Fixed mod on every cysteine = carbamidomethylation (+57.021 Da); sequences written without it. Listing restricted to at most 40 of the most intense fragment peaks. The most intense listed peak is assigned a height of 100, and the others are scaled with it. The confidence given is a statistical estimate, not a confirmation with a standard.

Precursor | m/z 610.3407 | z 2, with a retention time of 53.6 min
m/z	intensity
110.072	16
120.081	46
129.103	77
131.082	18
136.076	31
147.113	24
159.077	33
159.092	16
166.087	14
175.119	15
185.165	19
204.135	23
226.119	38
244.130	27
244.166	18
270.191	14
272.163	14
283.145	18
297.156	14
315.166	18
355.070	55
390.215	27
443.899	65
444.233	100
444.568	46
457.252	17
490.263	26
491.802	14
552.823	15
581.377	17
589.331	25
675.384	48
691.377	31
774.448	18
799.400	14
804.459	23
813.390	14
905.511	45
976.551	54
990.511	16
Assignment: DKATITSLWGK
How sure: 0.99
Alternatives: none close
PTMs: none | Chemical formula: C55H90N14O17 | Theoretical neutral mass: 1218.6608 Da | Error: +4.9 ppm | Intensity explained: 37% | Bond coverage: 8 of 10 | Specificity: one end was not made by the enzyme | Order taken from the database: T6-L8
Peaks accounted for:
  147.113 y1
  204.135 y2
  390.215 y3
  691.377 y6
  804.459 y7
  905.511 y8
  976.551 y9
  552.823 y10++
  244.130 b2
  315.166 b3
  129.103 y1-H2O
  226.119 b2-H2O
  297.156 b3-H2O
  159.092 immonium W

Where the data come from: Organism: Homo sapiens. Experimental condition: material: tracheal aspirate; clinical group: intubated premature infant with lung injury. Proteins were proteolysed with trypsin. Precursors were fragmented using HCD; instrument: Q Exactive.